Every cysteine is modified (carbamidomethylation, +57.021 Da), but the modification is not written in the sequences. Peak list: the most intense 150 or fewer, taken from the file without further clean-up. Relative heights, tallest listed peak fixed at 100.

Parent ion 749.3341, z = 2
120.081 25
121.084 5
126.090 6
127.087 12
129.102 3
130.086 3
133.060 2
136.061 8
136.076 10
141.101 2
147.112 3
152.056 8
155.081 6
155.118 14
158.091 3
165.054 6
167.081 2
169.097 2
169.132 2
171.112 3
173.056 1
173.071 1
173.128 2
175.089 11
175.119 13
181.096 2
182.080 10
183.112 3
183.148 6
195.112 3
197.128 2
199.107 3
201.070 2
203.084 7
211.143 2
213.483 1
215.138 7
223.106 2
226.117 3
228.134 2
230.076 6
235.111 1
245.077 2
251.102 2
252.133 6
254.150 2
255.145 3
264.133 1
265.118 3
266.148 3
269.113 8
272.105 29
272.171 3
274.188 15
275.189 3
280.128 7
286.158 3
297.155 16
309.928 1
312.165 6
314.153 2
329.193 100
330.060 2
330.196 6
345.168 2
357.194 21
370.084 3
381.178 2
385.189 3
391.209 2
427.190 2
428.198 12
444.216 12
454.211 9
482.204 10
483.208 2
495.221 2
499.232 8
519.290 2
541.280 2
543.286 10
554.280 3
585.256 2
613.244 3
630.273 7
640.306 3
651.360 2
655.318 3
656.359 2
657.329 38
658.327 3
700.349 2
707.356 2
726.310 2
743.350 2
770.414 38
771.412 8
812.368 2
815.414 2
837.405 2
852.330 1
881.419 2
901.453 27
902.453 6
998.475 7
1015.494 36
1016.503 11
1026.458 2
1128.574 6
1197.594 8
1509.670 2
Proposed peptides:
* AMS[+79.9663]LNMLNVDGPR, probability 0.99
Formula: C58H101N18O22PS2; Error: +1.3 ppm; Matched intensity: 57%; Cleavages seen: 11 of 12; Protein match: Kinesin light chain 3 (Klc3, Q91W40); Taxon: Mus musculus; Residues the ladder does not order: A1-M2
Peak labels: 175.119 y1; 272.171 y2; 329.193 y3; 444.216 y4; 543.286 y5; 657.329 y6; 770.414 y7; 901.453 y8; 1015.494 y9; 1128.574 y10; 203.084 b2; 370.084 b3; 158.091 y1-NH3; 255.145 y2-NH3; 312.165 y3-NH3; 427.190 y4-NH3; 640.306 y6-NH3; 998.475 y9-NH3; 1197.594 y11-H3PO4; 272.105 b3-H3PO4; 385.189 b4-H3PO4; 499.232 b5-H3PO4; 630.273 b6-H3PO4; 743.350 b7-H3PO4; 175.089 a2; 127.087 int(GP-CO); 155.081 int(GP); 173.056 int(DG); 228.134 int(LN); 330.196 y3 iso1; 658.327 y6 iso1; 771.412 y7 iso1; 902.453 y8 iso1; 1016.503 y9 iso1

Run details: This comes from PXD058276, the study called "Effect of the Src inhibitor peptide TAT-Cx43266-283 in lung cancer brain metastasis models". In terms of species, the sample is from Mus musculus. Conditions of this sample: extract: phosphopeptides (titanium dioxide enrichment). Digestion was done with trypsin. The spectra were recorded on Q Exactive.